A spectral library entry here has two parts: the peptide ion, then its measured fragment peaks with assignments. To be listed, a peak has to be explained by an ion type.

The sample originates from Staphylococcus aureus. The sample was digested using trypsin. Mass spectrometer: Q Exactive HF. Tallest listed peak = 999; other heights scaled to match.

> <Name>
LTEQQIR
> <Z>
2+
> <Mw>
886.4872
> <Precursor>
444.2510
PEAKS
74.061 [106] "immonium T"
84.045 [101] "immonium E-H2O"
86.097 [999] "immonium L/I"
101.071 [82] "immonium Q"
102.055 [65] "immonium E"
112.088 [18] "immonium R-NH3"
158.092 [51] "y1-NH3"
175.119 [303] "y1"
187.144 [235] "a2"
197.129 [122] "b2-H2O"
203.103 [72] "int(TE-CO)"
213.087 [34] "int(TE-H2O)"
215.139 [76] "b2"
230.114 [23] "int(EQ-CO)"
231.098 [35] "int(TE)"
240.098 [72] "int(EQ-H2O)"
242.150 [12] "int(QI)"
257.125 [38] "int(QQ)"
258.109 [24] "int(EQ)"
271.176 [45] "y2-NH3"
288.203 [88] "y2"
326.171 [14] "b3-H2O"
359.157 [17] "int(TEQ)"
368.157 [48] "int(EQQ-H2O)"
386.166 [19] "int(EQQ)"
398.252 [12] "y3-H2O"
399.235 [35] "y3-NH3"
416.262 [97] "y3"
487.216 [12] "int(TEQQ)"
526.310 [22] "y4-H2O"
527.293 [44] "y4-NH3"
544.321 [197] "y4"
655.353 [40] "y5-H2O"
673.363 [229] "y5"
774.410 [108] "y6"
END
Posterior probability: 99%

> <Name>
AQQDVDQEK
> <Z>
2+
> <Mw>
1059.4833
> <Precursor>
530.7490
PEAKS
84.045 [378] "immonium E-H2O"
84.081 [419] "immonium K-NH3"
101.072 [517] "immonium Q"
102.056 [256] "immonium E"
129.103 [642] "y1-H2O"
130.086 [364] "y1-NH3"
147.113 [960] "y1"
183.077 [915] "b2-NH3"
200.103 [999] "b2"
258.145 [737] "y2-H2O"
276.156 [680] "y2"
386.203 [302] "y3-H2O"
387.187 [429] "y3-NH3"
404.214 [230] "y3"
422.196 [197] "y7-H2O++"
486.225 [211] "y8-H2O++"
519.242 [587] "y4"
618.310 [315] "y5"
733.337 [317] "y6"
843.386 [168] "y7-H2O"
844.372 [400] "y7-NH3"
861.393 [141] "y7"
972.423 [102] "y8-NH3"
END
Posterior probability: 99%

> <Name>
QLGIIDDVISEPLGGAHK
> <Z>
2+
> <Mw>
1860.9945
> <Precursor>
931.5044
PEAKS
129.066 [81] "int(GA)"
129.102 [107] "y1-H2O"
130.086 [50] "y1-NH3"
143.118 [272] "int(LG-CO)"
147.113 [77] "y1"
171.113 [106] "int(LG)"
201.123 [44] "int(IS)"
209.103 [53] "int(AH)"
214.155 [309] "a2"
224.139 [96] "b2-H2O"
225.123 [191] "b2-NH3"
229.118 [44] "int(ID)"
242.150 [450] "b2"
266.125 [45] "int(GAH)"
266.161 [167] "y2-H2O"
281.161 [165] "b3-H2O"
282.145 [95] "b3-NH3"
284.172 [255] "y2"
284.197 [96] "int(LGI)"
299.171 [448] "b3"
314.134 [98] "int(SEP)"
330.130 [70] "int(DDV)"
344.145 [154] "int(IDD)"
355.210 [49] "y3"
384.261 [99] "a4"
394.245 [150] "b4-H2O"
395.228 [359] "b4-NH3"
412.229 [89] "y4"
412.256 [138] "b4"
443.213 [70] "int(IDDV)"
469.252 [283] "y5"
508.313 [131] "b5-NH3"
533.283 [149] "int(PLGGAH)"
582.338 [58] "y6"
622.358 [75] "b6-H2O"
679.389 [999] "y7"
737.387 [74] "b7-H2O"
790.423 [106] "y8-H2O"
808.432 [95] "y8"
836.453 [47] "b8-H2O"
877.454 [61] "y9-H2O"
895.466 [437] "y9"
922.497 [47] "p-H2O++"
1008.548 [369] "y10"
1107.615 [179] "y11"
1222.643 [174] "y12"
1319.661 [53] "y13-H2O"
1337.671 [261] "y13"
1620.859 [98] "y16"
END
Posterior probability: 99%